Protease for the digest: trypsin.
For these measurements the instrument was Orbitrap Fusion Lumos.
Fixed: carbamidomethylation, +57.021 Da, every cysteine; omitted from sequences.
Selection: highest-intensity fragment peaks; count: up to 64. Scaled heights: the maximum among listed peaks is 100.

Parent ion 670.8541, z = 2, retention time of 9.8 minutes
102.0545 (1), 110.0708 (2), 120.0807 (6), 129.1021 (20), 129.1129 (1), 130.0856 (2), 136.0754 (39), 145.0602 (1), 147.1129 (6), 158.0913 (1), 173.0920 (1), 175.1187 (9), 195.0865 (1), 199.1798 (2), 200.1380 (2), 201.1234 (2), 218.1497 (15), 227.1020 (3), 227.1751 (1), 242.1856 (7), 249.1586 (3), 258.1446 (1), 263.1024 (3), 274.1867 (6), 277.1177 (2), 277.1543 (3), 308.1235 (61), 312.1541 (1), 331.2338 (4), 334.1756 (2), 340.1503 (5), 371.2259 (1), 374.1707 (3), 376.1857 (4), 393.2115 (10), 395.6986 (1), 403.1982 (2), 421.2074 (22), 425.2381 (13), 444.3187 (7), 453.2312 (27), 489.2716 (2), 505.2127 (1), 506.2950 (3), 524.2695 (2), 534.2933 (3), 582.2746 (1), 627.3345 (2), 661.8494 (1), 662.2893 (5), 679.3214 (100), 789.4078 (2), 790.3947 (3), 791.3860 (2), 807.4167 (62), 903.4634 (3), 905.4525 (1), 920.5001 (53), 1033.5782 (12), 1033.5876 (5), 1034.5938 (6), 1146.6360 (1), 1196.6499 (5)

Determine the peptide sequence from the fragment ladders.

The precursor appears at m/z 670.8541 with charge 2+; its neutral mass is 1339.694 Da.

y ladder, starting at 19.018 for water plus a proton, read from the C-terminus:
y1 175.1187: +156.1009 = R
y3 453.2312: +278.1125 = possibly F + M
y4 582.2746: +129.0434 = E
y5 679.3214: +97.0468 = P
y6 807.4167: +128.0953 = K
y7 920.5001: +113.0834 = L/I
y8 1033.5876: +113.0875 = L/I
y9 1196.6499: +163.0623 = Y
The gap from the last y ion to the whole peptide (MH+) is 144.05, which corresponds to possibly G + S

b series, read from the N-terminus, starting from a proton (1.007):
b2 145.0602: +144.0529 = possibly G + S
b3 308.1235: +163.0633 = Y
b4 421.2074: +113.0839 = L/I
b5 534.2933: +113.0859 = L/I

These steps get as far as [144.0529 Da]YLLKPE[278.1125 Da]R, leaving the gaps open. Each L may be isoleucine.

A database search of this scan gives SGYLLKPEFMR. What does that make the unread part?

The gap of 144.0529 is SG, calculated 144.053.
The gap of 278.1125 is FM, calculated 278.109.
Calculated mass 1339.696 Da; observed 1339.694 Da.

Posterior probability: 99%
Matched peaks:
imm. E: 102.0545
imm. F: 120.0807
imm. R: 129.1129
imm. Y: 136.0754
b2: 145.0602
y1-NH3: 158.0913
y1: 175.1187
internal LL-CO: 199.1798
internal PE: 227.1020
internal LL: 227.1751
internal LK: 242.1856
internal YL-CO: 249.1586
internal EF: 277.1177
internal YL: 277.1543
b3: 308.1235
internal GYL: 334.1756
internal PEF: 374.1707
a4: 393.2115
y6-NH3 2+: 395.6986
b4-H2O: 403.1982
b4: 421.2074
y3: 453.2312
internal PEFM: 505.2127
a5: 506.2950
b5: 534.2933
y4: 582.2746
y10 2+: 627.3345
p-H2O 2+: 661.8494
y5-NH3: 662.2893
y5: 679.3214
y6-H2O: 789.4078
y6-NH3: 790.3947
y6: 807.4167
y7-NH3: 903.4634
y7: 920.5001
y8: 1033.5876
y8 M+1: 1034.5938
y9: 1196.6499